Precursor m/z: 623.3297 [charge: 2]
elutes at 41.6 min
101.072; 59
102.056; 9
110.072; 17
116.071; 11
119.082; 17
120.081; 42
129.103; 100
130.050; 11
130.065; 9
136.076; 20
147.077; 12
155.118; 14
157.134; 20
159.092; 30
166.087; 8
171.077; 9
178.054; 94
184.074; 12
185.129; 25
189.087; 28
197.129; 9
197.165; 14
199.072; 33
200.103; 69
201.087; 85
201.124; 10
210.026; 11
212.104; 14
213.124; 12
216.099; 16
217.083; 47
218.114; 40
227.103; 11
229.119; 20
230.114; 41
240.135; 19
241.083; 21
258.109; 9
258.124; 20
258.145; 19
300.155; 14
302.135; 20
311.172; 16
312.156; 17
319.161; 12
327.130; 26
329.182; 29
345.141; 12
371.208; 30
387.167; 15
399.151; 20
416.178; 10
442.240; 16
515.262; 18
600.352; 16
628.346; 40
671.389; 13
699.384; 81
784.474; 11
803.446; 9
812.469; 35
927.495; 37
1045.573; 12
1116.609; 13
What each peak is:
* 218.114 = y_2 +QA
* 319.161 = y_3 +T
* 258.145 = b_2 +KE
* 329.182 = b_3 +A
* 515.262 = b_4 +W
* 628.346 = b_5 +L
* 699.384 = b_6 +A
* 812.469 = b_7 +I
* 927.495 = b_8 +D
* 200.103 = y_2-18
* 201.087 = y_2-17
* 302.135 = y_3-17
* 416.178 = y_4-18
* 240.135 = b_2-18
* 311.172 = b_3-18
* 312.156 = b_3-17
* 600.352 = a_5
* 671.389 = a_6
* 784.474 = a_7
* 300.155 = int(AID)
* 327.130 = int(DTQ-18)
* 345.141 = int(DTQ)
* 371.208 = int(AWL)
* 387.167 = int(EAW)
* 101.072 = immonium Q
* 102.056 = immonium E
* 159.092 = immonium W
Best candidate: KEAWLAIDTQA
Certainty: 99%
Mods: none
Calculated monoisotopic mass: 1244.6401 Da
Error: +3.8 ppm
Bonds covered: 8 of 10
Protein: EF-hand domain-containing protein (BOX15_Mlig027993g1, A0A267H2Z4)
Location: 5-15
Protein's organism: Macrostomum lignano
Observed mass: 1244.645 Da
Order taken from the database: K1-E2, Q10-A11

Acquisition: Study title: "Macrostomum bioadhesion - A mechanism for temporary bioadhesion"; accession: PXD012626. The sample was obtained from Macrostomum lignano. Sample details: strain: DV1; material: tail tissue; extract: deglycosylated. The peptides come from proteins digested with Lys-N. The spectra come from Q Exactive, and fragmentation was by HCD.